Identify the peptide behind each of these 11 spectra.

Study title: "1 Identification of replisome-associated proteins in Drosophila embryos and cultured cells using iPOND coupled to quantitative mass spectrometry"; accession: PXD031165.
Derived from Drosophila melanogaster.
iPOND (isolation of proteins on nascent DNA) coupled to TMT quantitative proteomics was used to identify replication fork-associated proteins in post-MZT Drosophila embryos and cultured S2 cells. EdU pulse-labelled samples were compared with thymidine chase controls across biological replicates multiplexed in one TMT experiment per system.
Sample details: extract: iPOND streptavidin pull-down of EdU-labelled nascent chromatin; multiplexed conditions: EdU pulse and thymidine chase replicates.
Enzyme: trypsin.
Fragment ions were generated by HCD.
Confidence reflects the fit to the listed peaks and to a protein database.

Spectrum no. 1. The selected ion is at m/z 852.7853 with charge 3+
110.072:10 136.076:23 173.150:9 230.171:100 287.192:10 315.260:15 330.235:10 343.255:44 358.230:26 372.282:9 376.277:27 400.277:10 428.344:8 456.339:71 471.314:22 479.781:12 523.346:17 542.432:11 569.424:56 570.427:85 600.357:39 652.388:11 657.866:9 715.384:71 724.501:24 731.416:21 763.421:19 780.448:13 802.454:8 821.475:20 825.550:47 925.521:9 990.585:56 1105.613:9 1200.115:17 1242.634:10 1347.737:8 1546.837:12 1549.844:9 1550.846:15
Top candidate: [+229.1629]-GLAEYLSYDQIDRAPEEK[+229.1629] via the M+1 peak (almost certain, 99%)
Protein match: Elongation factor Tu, mitochondrial (mEFTu2, Q7K3V6)
Residues: 85-102
Matched peaks: 376.277 is y1, 731.416 is y4, 802.454 is y5, 479.781 is y6^2+, 657.866 is y9^2+, 715.384 is y10^2+, 287.192 is b1, 400.277 is b2, 471.314 is b3, 600.357 is b4, 763.421 is b5, 372.282 is a2, 136.076 is imm. Y, 230.171 is intact tag

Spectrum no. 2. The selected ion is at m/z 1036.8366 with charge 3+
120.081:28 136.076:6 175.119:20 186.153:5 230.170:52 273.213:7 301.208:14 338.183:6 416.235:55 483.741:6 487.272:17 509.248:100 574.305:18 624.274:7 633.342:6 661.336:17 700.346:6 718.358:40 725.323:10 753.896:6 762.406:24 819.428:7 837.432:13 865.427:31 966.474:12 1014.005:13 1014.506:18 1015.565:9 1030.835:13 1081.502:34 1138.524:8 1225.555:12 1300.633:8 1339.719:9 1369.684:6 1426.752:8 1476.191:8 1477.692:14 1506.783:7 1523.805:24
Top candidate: [+229.1629]-ADASSGFTDGSASSNPSGSLK[+229.1629]TDGNYR via the M+1 peak (almost certain, 99%)
Protein match: Viking, isoform A (vkg, Q9VMV5)
Residues: 1750-1776
Matched peaks: 175.119 is y1, 338.183 is y2, 509.248 is y4, 624.274 is y5, 725.323 is y6, 1339.719 is y10, 1426.752 is y11, 1523.805 is y12, 762.406 is y12^2+, 819.428 is y13^2+, 1014.005 is y18^2+, 301.208 is b1, 416.235 is b2, 487.272 is b3, 574.305 is b4, 661.336 is b5, 718.358 is b6, 865.427 is b7, 966.474 is b8, 1081.502 is b9, 1138.524 is b10, 1225.555 is b11, 633.342 is y9-17^2+, 1506.783 is y12-17, 753.896 is y12-17^2+, 700.346 is b6-18, 273.213 is a1, 837.432 is a7, 1030.835 is precursor-17^3+, 120.081 is imm. F, 136.076 is imm. Y, 230.170 is intact tag, 1014.506 is y18^2+ M+1

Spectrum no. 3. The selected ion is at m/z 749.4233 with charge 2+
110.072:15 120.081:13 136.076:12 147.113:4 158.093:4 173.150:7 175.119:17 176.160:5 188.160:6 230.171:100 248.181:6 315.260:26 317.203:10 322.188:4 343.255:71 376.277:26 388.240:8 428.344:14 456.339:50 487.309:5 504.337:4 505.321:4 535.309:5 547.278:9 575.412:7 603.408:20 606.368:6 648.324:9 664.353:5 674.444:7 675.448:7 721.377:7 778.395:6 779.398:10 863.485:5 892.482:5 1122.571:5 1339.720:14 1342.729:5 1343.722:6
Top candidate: [+229.1629]-SAFENLTEK[+229.1629] via the M+1 peak (almost certain, 99%)
Matched peaks: 376.277 is y1, 505.321 is y2, 606.368 is y3, 317.203 is b1, 388.240 is b2, 535.309 is b3, 664.353 is b4, 778.395 is b5, 487.309 is y2-18, 120.081 is imm. F, 230.171 is intact tag, 779.398 is b5 M+1

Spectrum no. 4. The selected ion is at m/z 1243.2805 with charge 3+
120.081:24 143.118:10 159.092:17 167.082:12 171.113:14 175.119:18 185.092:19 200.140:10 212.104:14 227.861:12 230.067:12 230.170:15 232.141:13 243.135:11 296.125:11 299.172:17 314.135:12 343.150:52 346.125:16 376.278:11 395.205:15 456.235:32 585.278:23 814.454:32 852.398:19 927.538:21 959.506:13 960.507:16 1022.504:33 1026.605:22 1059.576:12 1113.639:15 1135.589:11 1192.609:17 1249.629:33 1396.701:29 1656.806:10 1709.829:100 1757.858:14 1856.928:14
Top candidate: IDDTTSTALWELGAFGIQVPSEFGGLGLNNTQYGR (highly likely, 90%)
Matched peaks: 175.119 is y1, 232.141 is y2, 395.205 is y3, 852.398 is y7, 1022.504 is y9, 1135.589 is y10, 1192.609 is y11, 1249.629 is y12, 1396.701 is y13, 1709.829 is y16, 143.118 is internal LG-28, 167.082 is internal PS-18, 171.113 is internal LG, 185.092 is internal PS, 243.135 is internal EL, 296.125 is internal PSE-18, 299.172 is internal GIQ, 314.135 is internal PSE, 120.081 is imm. F, 159.092 is imm. W

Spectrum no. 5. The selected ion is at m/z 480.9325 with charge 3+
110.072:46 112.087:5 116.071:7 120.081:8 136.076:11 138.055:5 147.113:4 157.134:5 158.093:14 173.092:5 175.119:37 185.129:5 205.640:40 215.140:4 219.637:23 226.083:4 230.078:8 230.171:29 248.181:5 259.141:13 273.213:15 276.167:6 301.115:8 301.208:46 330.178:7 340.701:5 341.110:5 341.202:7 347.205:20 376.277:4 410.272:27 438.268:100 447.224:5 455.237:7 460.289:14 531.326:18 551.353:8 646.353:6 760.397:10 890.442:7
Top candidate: [+229.1629]-AHLENDAIATR via the M+1 peak (almost certain, 99%)
Protein match: Dolichyl-phosphate beta-glucosyltransferase (wol, Q9VLQ1)
Residues: 199-209
Matched peaks: 175.119 is y1, 276.167 is y2, 347.205 is y3, 460.289 is y4, 531.326 is y5, 646.353 is y6, 760.397 is y7, 301.208 is b1, 438.268 is b2, 219.637 is b2^2+, 551.353 is b3, 340.701 is b4^2+, 455.237 is b6^2+, 158.093 is y1-17, 259.141 is y2-17, 330.178 is y3-17, 273.213 is a1, 410.272 is a2, 157.134 is internal AI-28, 173.092 is internal AT, 185.129 is internal AI, 230.078 is internal ND, 301.115 is internal NDA, 110.072 is imm. H, 112.087 is imm. R-17, 230.171 is intact tag, 341.202 is b4^2+ M+1

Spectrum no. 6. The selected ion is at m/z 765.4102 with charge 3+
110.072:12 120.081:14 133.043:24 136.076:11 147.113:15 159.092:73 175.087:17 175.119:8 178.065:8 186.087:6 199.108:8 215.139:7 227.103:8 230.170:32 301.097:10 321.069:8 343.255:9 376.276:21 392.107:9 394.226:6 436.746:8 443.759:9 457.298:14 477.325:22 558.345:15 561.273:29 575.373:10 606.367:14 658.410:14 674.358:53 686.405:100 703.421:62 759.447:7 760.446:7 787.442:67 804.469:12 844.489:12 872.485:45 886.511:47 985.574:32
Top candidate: [+229.1629]-ESDLIVVC[+57.0215]C[+57.0215]ALTPETK[+229.1629] via the M+1 peak (almost certain, 99%)
Matched peaks: 376.276 is y1, 477.325 is y2, 606.367 is y3, 703.421 is y4, 804.469 is y5, 561.273 is b3, 674.358 is b4, 787.442 is b5, 886.511 is b6, 985.574 is b7, 394.226 is y5-17^2+, 759.447 is a5, 199.108 is internal TP, 215.139 is internal LT, 227.103 is internal PE, 321.069 is internal C[+57.0215]C[+57.0215], 392.107 is internal C[+57.0215]C[+57.0215]A, 133.043 is imm. C(cam), 230.170 is intact tag, 760.446 is a5 M+1

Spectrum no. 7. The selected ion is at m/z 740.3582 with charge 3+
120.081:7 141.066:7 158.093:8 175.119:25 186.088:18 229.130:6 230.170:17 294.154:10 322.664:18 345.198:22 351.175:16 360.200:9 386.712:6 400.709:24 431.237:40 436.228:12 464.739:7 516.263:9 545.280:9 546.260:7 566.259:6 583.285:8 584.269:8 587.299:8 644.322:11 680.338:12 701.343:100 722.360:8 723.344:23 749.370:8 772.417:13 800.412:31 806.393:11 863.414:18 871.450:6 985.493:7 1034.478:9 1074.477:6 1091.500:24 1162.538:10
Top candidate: [+229.1629]-N[+0.9840]GGGAGGVAGGAAGGNGGGFNAGGAR via the M+1 peak (highly likely, 90%)
Matched peaks: 175.119 is y1, 360.200 is y4, 431.237 is y5, 545.280 is y6, 749.370 is y8, 806.393 is y9, 863.414 is y10, 1034.478 is y12, 1091.500 is y13, 1162.538 is y14, 345.198 is b1, 516.263 is b4, 587.299 is b5, 644.322 is b6, 701.343 is b7, 800.412 is b8, 871.450 is b9, 985.493 is b11, 158.093 is y1-17, 229.130 is y2-17, 1074.477 is y13-17, 772.417 is a8, 186.088 is internal NA, 120.081 is imm. F, 230.170 is intact tag

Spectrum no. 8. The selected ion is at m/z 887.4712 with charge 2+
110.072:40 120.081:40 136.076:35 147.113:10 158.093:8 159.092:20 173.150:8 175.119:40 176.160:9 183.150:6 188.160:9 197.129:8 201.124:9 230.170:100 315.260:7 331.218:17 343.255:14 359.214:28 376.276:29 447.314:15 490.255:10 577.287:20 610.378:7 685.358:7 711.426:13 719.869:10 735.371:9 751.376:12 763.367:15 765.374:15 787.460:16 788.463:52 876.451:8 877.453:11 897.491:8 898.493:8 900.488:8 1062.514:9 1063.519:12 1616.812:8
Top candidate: [+229.1629]-EMSWIADTYAK[+229.1629] via the M+1 peak (almost certain, 99%)
Protein match: Glutamate dehydrogenase, mitochondrial (Gdh, P54385)
Residues: 223-233
Matched peaks: 376.276 is y1, 447.314 is y2, 610.378 is y3, 711.426 is y4, 897.491 is y6, 359.214 is b1, 490.255 is b2, 577.287 is b3, 763.367 is b4, 876.451 is b5, 1062.514 is b7, 331.218 is a1, 735.371 is a4, 136.076 is imm. Y, 159.092 is imm. W, 230.170 is intact tag, 877.453 is b5 M+1, 898.493 is y6 M+1, 1063.519 is b7 M+1

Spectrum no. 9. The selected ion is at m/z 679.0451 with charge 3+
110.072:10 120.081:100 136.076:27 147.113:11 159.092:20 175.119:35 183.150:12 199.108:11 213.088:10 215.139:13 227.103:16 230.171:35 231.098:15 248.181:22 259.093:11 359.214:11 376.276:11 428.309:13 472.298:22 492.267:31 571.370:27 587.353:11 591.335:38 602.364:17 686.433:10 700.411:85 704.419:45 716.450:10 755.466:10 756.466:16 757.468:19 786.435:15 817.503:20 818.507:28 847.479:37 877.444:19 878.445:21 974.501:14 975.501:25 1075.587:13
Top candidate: [+229.1629]-FDVILIEPPLEEYAR via the M+2 peak (almost certain, 99%)
Protein match: N(6)-adenosine-methyltransferase non-catalytic subunit METTL14 (Mettl14, Q9VLP7)
Residues: 158-172
Matched peaks: 175.119 is y1, 877.444 is y7, 974.501 is y8, 492.267 is b2, 591.335 is b3, 704.419 is b4, 817.503 is b5, 120.081 is imm. F, 136.076 is imm. Y, 230.171 is intact tag, 818.507 is b5 M+1, 878.445 is y7 M+1, 975.501 is y8 M+1

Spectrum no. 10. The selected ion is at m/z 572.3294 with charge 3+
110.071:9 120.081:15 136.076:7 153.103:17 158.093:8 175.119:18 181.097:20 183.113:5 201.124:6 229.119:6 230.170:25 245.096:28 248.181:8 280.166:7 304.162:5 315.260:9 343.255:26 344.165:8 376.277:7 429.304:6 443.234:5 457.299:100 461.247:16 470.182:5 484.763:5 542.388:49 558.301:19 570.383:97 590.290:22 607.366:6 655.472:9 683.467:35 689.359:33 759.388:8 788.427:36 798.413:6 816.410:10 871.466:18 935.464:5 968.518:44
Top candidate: [+229.1629]-INLIPM[+15.9949]VVEQTGR (almost certain, 98%)
Specificity: one end was not made by the enzyme
Matched peaks: 175.119 is y1, 461.247 is y4, 590.290 is y5, 689.359 is y6, 788.427 is y7, 935.464 is y8, 343.255 is b1, 457.299 is b2, 570.383 is b3, 683.467 is b4, 158.093 is y1-17, 443.234 is y4-18, 871.466 is y8-64, 968.518 is y9-64, 315.260 is a1, 429.304 is a2, 542.388 is a3, 655.472 is a4, 201.124 is internal VE-28, 229.119 is internal VE, 245.096 is internal PM[+15.9949], 344.165 is internal PM[+15.9949]V, 230.170 is intact tag

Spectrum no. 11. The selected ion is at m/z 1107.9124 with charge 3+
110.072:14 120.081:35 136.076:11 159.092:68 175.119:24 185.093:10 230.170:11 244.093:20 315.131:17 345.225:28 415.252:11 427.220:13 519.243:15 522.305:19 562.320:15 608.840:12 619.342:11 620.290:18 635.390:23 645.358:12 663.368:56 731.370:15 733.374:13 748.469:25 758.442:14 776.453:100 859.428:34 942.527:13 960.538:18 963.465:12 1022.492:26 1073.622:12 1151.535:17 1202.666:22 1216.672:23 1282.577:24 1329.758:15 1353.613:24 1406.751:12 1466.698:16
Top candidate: ILGTHIIGPGAGELINEAVLAMEYGAAAEDVAR (highly likely, 90%)
Protein match: Dihydrolipoyl dehydrogenase (Dld, Q9VVL7)
Residues: 445-477
Matched peaks: 175.119 is y1, 345.225 is y3, 731.370 is y7, 859.428 is y9, 1022.492 is y10, 1151.535 is y11, 1282.577 is y12, 1353.613 is y13, 1466.698 is y14, 522.305 is b5, 635.390 is b6, 748.469 is b7, 1216.672 is b13, 608.840 is b13^2+, 1329.758 is b14, 315.131 is internal NEA, 110.072 is imm. H, 136.076 is imm. Y